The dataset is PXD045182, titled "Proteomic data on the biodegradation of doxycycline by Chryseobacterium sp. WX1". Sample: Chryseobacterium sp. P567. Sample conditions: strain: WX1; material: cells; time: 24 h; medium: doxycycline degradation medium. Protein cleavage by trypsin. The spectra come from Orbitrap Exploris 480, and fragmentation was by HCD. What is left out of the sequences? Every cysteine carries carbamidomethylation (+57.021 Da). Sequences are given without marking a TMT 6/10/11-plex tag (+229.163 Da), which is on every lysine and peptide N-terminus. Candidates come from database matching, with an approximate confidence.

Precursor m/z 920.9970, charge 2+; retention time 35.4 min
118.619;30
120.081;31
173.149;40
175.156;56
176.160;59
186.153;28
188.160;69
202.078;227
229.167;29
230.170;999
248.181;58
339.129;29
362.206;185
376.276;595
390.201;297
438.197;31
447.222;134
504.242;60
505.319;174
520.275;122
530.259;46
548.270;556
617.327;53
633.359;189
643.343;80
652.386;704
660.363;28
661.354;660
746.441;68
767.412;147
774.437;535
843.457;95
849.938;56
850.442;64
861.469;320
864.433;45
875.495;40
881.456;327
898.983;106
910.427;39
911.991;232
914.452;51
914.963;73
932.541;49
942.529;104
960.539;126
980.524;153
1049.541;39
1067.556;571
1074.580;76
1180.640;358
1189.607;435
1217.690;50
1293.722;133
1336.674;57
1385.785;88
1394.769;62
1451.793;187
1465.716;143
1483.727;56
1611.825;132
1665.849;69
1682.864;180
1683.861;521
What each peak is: imm(F) = 120.081 | intact tag = 230.170 | a1+ = 362.206 | y1+ = 376.276 | b1+ = 390.201 | b2+ = 447.222 | y2+ = 505.319 | a3+ = 520.275 | b3-H2O+ = 530.259 | b3+ = 548.270 | a4+ = 633.359 | b4-H2O+ = 643.343 | y3+ = 652.386 | b4+ = 661.354 | a5+ = 746.441 | y4+ = 767.412 | b5+ = 774.437 | b6-H2O+ = 843.457 | b6+ = 861.469 | y5-NH3+ = 864.433 | y5+ = 881.456 | precursor-H2O++ = 911.991 | a7+ = 932.541 | b7-H2O+ = 942.529 | b7+ = 960.539 | y6+ = 980.524 | y7-H2O+ = 1049.541 | y7+ = 1067.556 | b8+ = 1074.580 | y8+ = 1180.640 | b9+ = 1189.607 | y9+ = 1293.722 | b10+ = 1336.674 | y10+ = 1394.769 | y11+ = 1451.793 | b11+ = 1465.716
Call: CGTIISVNDFEK (very high, 99%)
Mods: only the fixed ones
Precursor error: -0.6 ppm
Cleavages seen: 11 of 11
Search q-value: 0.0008
Observed mass: 1839.979 Da